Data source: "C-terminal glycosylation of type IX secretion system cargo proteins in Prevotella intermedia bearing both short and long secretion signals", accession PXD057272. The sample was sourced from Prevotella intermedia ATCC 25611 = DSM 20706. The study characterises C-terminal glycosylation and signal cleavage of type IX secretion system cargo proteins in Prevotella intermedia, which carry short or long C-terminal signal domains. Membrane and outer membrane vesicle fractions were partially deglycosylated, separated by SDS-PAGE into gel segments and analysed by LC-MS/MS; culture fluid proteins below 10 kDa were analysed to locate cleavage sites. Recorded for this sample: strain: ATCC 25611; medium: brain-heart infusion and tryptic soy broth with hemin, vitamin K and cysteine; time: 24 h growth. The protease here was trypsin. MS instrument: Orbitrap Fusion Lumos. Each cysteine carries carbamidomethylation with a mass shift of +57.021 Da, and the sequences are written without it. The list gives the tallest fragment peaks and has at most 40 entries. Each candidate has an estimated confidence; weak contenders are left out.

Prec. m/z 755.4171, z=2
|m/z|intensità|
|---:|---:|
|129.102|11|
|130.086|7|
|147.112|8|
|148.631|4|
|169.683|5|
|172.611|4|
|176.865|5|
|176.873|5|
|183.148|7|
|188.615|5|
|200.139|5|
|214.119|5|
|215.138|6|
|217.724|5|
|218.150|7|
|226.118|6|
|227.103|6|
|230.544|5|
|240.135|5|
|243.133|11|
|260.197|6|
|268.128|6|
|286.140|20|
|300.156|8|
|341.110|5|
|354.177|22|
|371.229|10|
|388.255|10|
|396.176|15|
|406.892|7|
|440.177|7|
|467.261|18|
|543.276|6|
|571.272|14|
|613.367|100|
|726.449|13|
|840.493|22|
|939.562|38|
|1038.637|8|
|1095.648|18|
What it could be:
  GDLEGVVNIPQQIK (confidence 99%)
PTMs: none; Monoisotopic mass: 1508.8199 Da; Mass error: -0.1 ppm; Explained intensity: 78%; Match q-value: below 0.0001; Residues the ladder does not order: G1-L3, P10-Q11
Ions assigned:
m/z 613.367: y5+
m/z 939.562: y8+
m/z 354.177: internal-PQQ
m/z 840.493: y7+
m/z 286.140: b3+
m/z 1095.648: y10+
m/z 467.261: internal-IPQQ
m/z 571.272: b6+
m/z 726.449: y6+
m/z 243.133: internal-LE
m/z 129.102: y1-H2O+
m/z 388.255: y3+
m/z 371.229: y3-NH3+
m/z 300.156: internal-LEG
m/z 1038.637: y9+
m/z 147.112: y1+
m/z 130.086: y1-NH3+
m/z 226.118: internal-PQ
m/z 268.128: b3-H2O+
m/z 543.276: a6+
m/z 260.197: y2+
m/z 215.138: internal-LE-CO
m/z 214.119: internal-VN